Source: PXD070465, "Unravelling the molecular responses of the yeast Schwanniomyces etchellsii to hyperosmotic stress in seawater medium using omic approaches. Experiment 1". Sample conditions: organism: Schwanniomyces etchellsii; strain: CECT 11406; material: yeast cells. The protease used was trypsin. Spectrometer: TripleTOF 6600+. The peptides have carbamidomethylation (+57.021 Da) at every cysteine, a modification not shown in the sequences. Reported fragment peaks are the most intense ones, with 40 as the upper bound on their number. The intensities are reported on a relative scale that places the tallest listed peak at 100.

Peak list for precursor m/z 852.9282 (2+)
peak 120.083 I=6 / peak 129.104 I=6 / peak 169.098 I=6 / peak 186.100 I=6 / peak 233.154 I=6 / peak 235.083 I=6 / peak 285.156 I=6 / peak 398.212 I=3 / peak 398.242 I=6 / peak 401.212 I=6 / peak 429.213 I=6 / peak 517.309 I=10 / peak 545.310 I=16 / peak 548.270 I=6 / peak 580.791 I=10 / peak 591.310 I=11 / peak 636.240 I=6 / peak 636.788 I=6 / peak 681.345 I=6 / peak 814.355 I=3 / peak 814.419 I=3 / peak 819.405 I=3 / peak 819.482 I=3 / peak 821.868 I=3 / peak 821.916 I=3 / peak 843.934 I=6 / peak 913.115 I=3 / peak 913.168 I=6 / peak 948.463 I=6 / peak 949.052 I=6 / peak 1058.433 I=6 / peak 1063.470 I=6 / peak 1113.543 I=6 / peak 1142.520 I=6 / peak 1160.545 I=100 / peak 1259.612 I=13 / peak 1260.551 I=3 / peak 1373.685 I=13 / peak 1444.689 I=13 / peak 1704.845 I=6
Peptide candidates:
* FLANVPDEDLSSIER, probability 99%
Molecular formula: C74H117N19O27
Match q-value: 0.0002
Labelled peaks: 1160.55: y10, 545.31: b5, 1259.61: y11, 1444.69: y13, 591.31: y5, 120.08: Imm-F, 285.16: int(ANV), 398.24: int(LANV), 401.21: y7-H2O²⁺, 429.21: b4-NH3, 948.46: y8, 1142.52: y10-H2O, 1704.85: precursor